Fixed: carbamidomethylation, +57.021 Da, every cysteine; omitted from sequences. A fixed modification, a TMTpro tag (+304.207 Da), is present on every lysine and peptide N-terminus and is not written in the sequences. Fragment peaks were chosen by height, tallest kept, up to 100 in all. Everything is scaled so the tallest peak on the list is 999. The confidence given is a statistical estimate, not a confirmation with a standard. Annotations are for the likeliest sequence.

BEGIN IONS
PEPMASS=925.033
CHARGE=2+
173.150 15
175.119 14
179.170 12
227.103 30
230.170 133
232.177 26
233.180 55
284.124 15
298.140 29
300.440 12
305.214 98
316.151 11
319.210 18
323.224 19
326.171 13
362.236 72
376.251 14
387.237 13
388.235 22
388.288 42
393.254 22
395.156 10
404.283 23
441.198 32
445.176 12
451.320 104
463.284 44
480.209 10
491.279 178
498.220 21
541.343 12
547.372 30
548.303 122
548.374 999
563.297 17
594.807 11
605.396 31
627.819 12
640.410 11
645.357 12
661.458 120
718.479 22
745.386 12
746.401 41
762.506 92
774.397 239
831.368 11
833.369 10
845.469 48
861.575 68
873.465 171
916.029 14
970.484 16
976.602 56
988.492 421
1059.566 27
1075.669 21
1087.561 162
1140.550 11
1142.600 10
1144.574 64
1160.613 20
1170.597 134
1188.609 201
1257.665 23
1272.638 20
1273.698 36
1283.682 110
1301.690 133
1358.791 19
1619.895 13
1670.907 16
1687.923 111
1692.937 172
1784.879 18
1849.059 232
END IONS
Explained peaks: 451.32 [y1 +K], 548.37 [y2 +P], 661.46 [y3 +L], 762.51 [y4 +T], 861.58 [y5 +V], 976.60 [y6 +D], 1075.67 [y7 +V], 1358.79 [y10 +GPE], 362.24 [b1 +G], 491.28 [b2 +E], 548.30 [b3 +G], 645.36 [b4 +P], 774.40 [b5 +E], 873.47 [b6 +V], 988.49 [b7 +D], 1087.56 [b8 +V], 1188.61 [b9 +T], 1301.69 [b10 +L], 970.48 [b7-H2O], 1170.60 [b9-H2O], 1283.68 [b10-H2O], 463.28 [a2], 746.40 [a5], 845.47 [a6], 1059.57 [a8], 1160.61 [a9], 1273.70 [a10], 916.03 [precursor-H2O(2+)], 1849.06 [precursor], 227.10 [internal PE], 284.12 [internal EGP], 298.14 [internal DVT-H2O], 316.15 [internal DVT], 326.17 [internal PEV], 441.20 [internal PEVD], 305.21 [intact tag]
Proposed peptide: GEGPEVDVTLPK (prob. 0.99)
Share of listed intensity explained: 79%
Protein: Neuroblast differentiation-associated protein AHNAK (AHNAK, Q09666)
Residues: 3617-3628
Species: Homo sapiens
Order taken from the database: none

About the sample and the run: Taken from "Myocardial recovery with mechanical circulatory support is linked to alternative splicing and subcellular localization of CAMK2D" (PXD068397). Species: Homo sapiens. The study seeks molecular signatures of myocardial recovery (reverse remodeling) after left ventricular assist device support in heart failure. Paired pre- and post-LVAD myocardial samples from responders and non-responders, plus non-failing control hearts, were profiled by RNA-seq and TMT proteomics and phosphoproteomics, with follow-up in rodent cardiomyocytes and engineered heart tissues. Digested with trypsin. Instrument | Q Exactive HF-X. These are deconvoluted peaks, so an ion of higher charge, the precursor included, can appear at its 1+ m/z.